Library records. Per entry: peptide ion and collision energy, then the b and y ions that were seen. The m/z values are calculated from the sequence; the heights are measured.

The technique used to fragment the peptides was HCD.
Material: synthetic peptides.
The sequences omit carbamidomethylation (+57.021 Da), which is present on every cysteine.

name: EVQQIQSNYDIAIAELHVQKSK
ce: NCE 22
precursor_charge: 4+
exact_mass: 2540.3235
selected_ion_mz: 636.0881
mz_array: [972.513, 908.484, 864.968, 807.946, 771.745, 729.059, 726.426, 686.372, 668.901, 648.678, 612.359, 598.320, 576.840, 520.298, 485.235, 446.270, 229.118]
intensity_array: [138, 655, 172, 448, 103, 69, 724, 103, 414, 172, 1000, 207, 310, 172, 103, 34, 69]
assignment: ["y17^2", "y16^2", "y15^2", "y14^2", "y20^3", "y19^3", "y6", "y18^3", "y12^2", "y17^3", "y11^2", "b5", "y10^2", "y9^2", "b4", "y12^3", "b2"]

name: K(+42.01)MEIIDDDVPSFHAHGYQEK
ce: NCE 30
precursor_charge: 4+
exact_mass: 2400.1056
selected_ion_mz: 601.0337
mz_array: [1300.607, 1116.522, 1002.445, 969.454, 887.418, 872.882, 832.395, 815.368, 772.391, 761.358, 757.855, 700.341, 657.364, 650.807, 624.299, 602.281, 558.765, 544.280, 485.230, 434.207, 431.196, 302.153, 276.155, 147.113]
intensity_array: [10, 10, 150, 30, 10, 40, 50, 30, 50, 70, 30, 60, 100, 1000, 50, 110, 60, 220, 40, 230, 140, 70, 30, 50]
assignment: ["y11", "y9", "b8", "y8", "b7", "y15^2", "y7", "y14^2", "b6", "y6", "y13^2", "y12^2", "b5", "y11^2", "y5", "y10^2", "y9^2", "b4", "y8^2", "y11^3", "b3", "b2", "y2", "y1"]

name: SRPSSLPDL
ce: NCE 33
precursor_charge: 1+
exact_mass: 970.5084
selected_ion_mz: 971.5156
mz_array: [840.421, 728.383, 725.394, 628.341, 515.257, 457.266, 428.225, 344.182, 244.140]
intensity_array: [1000, 130, 20, 150, 60, 40, 30, 190, 150]
assignment: ["b8", "y7", "b7", "b6", "b5", "y4", "b4", "y3", "b2"]

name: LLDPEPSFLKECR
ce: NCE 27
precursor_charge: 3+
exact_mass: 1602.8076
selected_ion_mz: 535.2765
mz_array: [1036.524, 745.869, 705.371, 689.327, 631.814, 592.287, 583.287, 518.766, 464.192, 342.202, 335.150, 227.175]
intensity_array: [130, 100, 20, 690, 1000, 20, 50, 470, 20, 140, 40, 220]
assignment: ["y8", "y12^2", "y5", "y11^2", "y10^2", "y4", "y9^2", "y8^2", "y3", "b3", "y2", "b2"]

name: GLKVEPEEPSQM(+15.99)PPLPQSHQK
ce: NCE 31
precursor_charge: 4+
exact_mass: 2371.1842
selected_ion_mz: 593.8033
mz_array: [1178.599, 1031.563, 934.510, 923.444, 882.457, 837.458, 753.414, 745.875, 724.374, 697.348, 624.372, 589.803, 527.319, 516.285, 499.262, 497.586, 441.732, 412.230, 398.276, 377.211, 362.690, 312.689, 275.171, 171.113, 147.113]
intensity_array: [50, 920, 190, 40, 250, 40, 440, 940, 1000, 110, 50, 140, 600, 500, 100, 340, 40, 50, 150, 40, 310, 90, 40, 90, 30]
assignment: ["y10", "y9", "y8", "y16^2", "b8", "y7", "b7", "y13^2", "y6", "y12^2", "b6", "y10^2", "b5", "y9^2", "y4", "y13^3", "b8^2", "y3", "b4", "b7^2", "y6^2", "b6^2", "y2", "b2", "y1"]